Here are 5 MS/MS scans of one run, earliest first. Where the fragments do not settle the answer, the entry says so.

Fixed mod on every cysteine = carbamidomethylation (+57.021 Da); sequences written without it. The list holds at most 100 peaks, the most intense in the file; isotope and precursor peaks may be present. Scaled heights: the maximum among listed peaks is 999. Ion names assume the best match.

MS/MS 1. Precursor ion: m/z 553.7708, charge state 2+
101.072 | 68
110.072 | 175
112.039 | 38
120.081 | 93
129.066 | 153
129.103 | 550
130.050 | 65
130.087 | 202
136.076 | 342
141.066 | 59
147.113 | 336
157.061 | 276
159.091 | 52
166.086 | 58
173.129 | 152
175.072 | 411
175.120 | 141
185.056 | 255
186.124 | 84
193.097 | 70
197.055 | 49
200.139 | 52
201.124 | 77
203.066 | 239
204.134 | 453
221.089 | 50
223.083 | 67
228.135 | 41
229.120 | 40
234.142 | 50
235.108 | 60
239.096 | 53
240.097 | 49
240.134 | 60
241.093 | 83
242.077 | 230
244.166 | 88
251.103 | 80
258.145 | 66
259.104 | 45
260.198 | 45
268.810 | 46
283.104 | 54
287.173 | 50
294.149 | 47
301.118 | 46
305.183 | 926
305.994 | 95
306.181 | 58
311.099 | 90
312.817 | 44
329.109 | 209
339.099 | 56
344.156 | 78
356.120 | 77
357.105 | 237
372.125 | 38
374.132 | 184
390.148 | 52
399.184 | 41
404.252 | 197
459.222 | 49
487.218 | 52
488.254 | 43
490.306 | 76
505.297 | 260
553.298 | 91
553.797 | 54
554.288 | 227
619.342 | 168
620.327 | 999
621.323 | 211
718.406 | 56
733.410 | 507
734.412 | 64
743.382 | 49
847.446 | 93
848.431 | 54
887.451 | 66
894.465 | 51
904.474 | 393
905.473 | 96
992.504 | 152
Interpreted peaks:
147.113,y1 +K
204.134,y2 +G
305.183,y3 +T
404.252,y4 +V
505.297,y5 +T
620.327,y6 +D
733.410,y7 +I
847.446,y8 +N
904.474,y9 +G
203.066,b2 +N[+0.9840]S
374.132,b4 +GN
487.218,b5 +I
129.103,y1-H2O
130.087,y1-NH3
186.124,y2-H2O
287.173,y3-H2O
887.451,y9-NH3
185.056,b2-H2O
242.077,b3-H2O
356.120,b4-H2O
357.105,b4-NH3
175.072,a2
459.222,a5
173.129,internal-TV-CO
200.139,internal-NI-CO
201.124,internal-TV
228.135,internal-NI
229.120,internal-ID
240.134,internal-VTG-H2O
241.093,internal-SGN-H2O
258.145,internal-VTG
259.104,internal-SGN
734.412,y7 iso1
905.473,y9 iso1
Possible identities:
#1 N[+0.9840]SGNIDTVTGK, probability 95%
Mods: deamidation on N1
Calculated monoisotopic mass: 1105.5251 Da
Precursor mass error: +1.7 ppm
Matched intensity: 64%
Observed mass: 1105.527 Da

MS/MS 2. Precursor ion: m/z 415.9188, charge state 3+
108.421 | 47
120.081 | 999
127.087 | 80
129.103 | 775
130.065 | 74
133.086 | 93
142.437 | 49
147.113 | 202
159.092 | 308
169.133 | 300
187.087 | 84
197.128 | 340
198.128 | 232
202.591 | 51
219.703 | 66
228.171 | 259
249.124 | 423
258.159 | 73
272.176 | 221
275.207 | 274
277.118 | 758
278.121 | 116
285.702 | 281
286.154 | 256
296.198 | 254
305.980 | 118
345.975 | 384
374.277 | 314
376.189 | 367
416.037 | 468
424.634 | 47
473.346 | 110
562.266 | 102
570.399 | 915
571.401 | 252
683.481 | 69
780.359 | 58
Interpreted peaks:
147.113,y1 +K
275.207,y2 +K
374.277,y3 +V
473.346,y4 +V
570.399,y5 +P
285.702,y5²⁺
683.481,y6 +I
277.118,b2 +FE
376.189,b3 +V
562.266,b4 +W
129.103,y1-H2O
249.124,a2
169.133,internal-PV-CO
197.128,internal-PV
228.171,internal-VK
258.159,internal-VW-CO
286.154,internal-VW
296.198,internal-PVV
120.081,Imm-F
159.092,Imm-W
278.121,b2 iso1
571.401,y5 iso1
Possible identities:
#1 FEVWIPVVKK picked at isotope +1, probability 99%
Mods: none
Calculated monoisotopic mass: 1243.7329 Da
Matched intensity: 79%
Observed mass: 1244.735 Da (M+1 peak)

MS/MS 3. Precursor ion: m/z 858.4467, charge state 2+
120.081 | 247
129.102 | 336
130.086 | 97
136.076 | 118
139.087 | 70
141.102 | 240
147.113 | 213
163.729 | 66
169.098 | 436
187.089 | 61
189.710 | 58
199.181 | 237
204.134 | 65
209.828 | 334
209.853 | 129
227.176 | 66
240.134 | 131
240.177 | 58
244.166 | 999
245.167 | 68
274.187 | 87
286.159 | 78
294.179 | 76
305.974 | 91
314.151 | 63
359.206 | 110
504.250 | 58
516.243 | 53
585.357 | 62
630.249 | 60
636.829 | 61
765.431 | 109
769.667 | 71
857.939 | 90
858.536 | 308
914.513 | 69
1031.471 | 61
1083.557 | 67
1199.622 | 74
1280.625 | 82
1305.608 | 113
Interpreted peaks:
147.113,y1 +K
244.166,y2 +P
585.357,y5 +IID
1199.622,y11
169.098,b2 +AP
240.134,b3 +A
516.243,b5 +FE
1031.471,b10
129.102,y1-H2O
130.086,y1-NH3
141.102,a2
857.939,precursor²⁺
199.181,internal-II-CO
227.176,internal-II
120.081,Imm-F
245.167,y2 iso1
Possible identities:
#1 APAFEGNNMVVIIDPK picked at isotope +1, probability 90%
Mods: none
Calculated monoisotopic mass: 1713.8760 Da
Matched intensity: 58%
Observed mass: 1714.879 Da (M+1 peak)

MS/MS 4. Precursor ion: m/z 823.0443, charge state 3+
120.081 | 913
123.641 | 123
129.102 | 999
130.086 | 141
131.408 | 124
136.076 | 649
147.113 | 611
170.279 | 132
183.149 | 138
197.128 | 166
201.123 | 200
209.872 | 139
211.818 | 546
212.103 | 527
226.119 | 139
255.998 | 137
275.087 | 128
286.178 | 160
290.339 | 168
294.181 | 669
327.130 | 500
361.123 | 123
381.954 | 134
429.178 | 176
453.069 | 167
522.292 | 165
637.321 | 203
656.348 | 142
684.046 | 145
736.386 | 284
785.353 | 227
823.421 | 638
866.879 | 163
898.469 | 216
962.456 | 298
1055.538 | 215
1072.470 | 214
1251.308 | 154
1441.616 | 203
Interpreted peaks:
147.113,y1 +K
294.181,y2 +F
197.128,y3²⁺ +V
522.292,y4 +E
637.321,y5 +D
736.386,y6 +V
1441.616,y12
785.353,y13²⁺ +K
866.879,y14²⁺ +Y
129.102,y1-H2O
130.086,y1-NH3
183.149,a2
212.103,internal-PN
327.130,internal-PND
120.081,Imm-F
136.076,Imm-Y
Possible identities:
#1 IPNDFFYKDCSDEVVDEVFK picked at isotope +1, probability 90%
Mods: only the fixed ones
Calculated monoisotopic mass: 2465.1097 Da
Matched intensity: 59%
Observed mass: 2466.111 Da (M+1 peak)

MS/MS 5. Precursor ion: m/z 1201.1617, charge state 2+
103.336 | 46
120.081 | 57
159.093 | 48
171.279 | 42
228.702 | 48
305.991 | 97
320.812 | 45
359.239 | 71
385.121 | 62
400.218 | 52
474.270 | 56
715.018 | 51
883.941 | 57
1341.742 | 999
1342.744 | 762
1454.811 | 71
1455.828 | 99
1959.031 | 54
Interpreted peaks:
359.239,y3 +LAR
474.270,y4 +D
1341.742,y13
1454.811,y14 +I
400.218,b4
1342.744,y13 iso1
Possible identities:
#1 ALNTSTGSTLIPSELSAGIIDLAR picked at isotope +1, probability 60%
Observed mass: 2400.309 Da (M+1 peak)

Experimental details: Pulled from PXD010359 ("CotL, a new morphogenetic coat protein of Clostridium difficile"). Source species: Clostridioides difficile 630. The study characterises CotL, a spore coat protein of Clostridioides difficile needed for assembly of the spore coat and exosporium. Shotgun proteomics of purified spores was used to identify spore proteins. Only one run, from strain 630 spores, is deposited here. Spore protein pellets in 8 M urea/100 mM NH4HCO3, sonicated, reduced (TCEP), alkylated (iodoacetamide), digested with Lys-C then trypsin, C18 desalted; nLC-1000 coupled to Q Exactive HF, DDA. Recorded for this sample: strain: 630; material: spores; extract: total spore proteins, urea 8 M. Digestion enzyme: trypsin. Run on Q Exactive HF, fragmented with HCD.